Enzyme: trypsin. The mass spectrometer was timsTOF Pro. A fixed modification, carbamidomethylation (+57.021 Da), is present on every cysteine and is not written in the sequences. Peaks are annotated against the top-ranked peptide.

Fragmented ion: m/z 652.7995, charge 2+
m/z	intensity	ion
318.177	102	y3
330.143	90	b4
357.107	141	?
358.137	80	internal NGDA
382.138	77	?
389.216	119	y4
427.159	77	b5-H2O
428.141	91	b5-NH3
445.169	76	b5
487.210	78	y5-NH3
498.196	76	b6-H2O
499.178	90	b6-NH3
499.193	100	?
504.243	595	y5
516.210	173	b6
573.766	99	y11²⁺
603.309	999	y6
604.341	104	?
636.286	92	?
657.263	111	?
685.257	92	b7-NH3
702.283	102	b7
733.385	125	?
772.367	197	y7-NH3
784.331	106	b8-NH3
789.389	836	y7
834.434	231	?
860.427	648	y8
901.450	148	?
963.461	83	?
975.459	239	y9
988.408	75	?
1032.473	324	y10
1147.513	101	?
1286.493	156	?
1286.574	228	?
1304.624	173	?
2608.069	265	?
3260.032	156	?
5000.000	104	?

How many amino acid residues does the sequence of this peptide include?
Its length is 13 residues.

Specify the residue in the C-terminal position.
Lysine, symbol K.

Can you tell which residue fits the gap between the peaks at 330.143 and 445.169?
The step is 115.026; aspartate (D) has residue mass 115.027 and matches it.

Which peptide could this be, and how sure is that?
1) ASNGDAWVDANGK (0.99)

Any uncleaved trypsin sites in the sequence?
No missed cleavages.